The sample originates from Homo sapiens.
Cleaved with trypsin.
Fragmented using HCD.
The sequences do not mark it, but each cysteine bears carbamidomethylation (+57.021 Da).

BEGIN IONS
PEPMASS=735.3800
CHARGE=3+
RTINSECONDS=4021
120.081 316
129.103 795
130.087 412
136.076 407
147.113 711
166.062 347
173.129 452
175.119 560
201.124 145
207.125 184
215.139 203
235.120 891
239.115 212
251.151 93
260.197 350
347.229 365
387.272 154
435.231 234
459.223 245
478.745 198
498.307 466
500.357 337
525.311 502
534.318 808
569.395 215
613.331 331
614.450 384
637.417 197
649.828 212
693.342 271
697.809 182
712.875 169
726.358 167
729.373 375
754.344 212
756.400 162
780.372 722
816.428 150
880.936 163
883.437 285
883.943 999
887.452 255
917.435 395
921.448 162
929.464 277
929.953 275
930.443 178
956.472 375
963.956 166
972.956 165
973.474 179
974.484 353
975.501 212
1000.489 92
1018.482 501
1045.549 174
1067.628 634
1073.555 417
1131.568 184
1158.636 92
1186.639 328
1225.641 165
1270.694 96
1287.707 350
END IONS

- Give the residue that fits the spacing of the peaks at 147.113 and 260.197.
  Subtraction gives 113.084, which matches the residue mass of leucine or isoleucine (L/I) (113.084).

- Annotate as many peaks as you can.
  147.113	y1+ +K
260.197	y2+ +L
347.229	y3+ +S
693.342	y7+
780.372	y8+ +S
917.435	y9+ +H
459.223	y9++
1018.482	y10+ +T
1131.568	y11+ +L
498.307	b4+
816.428	b8+
887.452	b9+ +A
974.484	b10+ +S
1073.555	b11+ +V
1186.639	b12+ +L
1287.707	b13+ +T
712.875	b14++ +H
756.400	b15++ +S
929.464	b19++
972.956	b20++ +S
129.103	y1-H2O+
130.087	y1-NH3+
1000.489	y10-H2O+
435.231	b9-H2O++
956.472	b10-H2O+
478.745	b10-H2O++
963.956	b20-H2O++
729.373	precursor-H2O+++
173.129	int(SL-CO)
201.124	int(SL)
215.139	int(LT)
239.115	int(TH)

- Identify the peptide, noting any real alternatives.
  #1 RLIDSSGSASVLTHSSSGN(deam)SLK	90%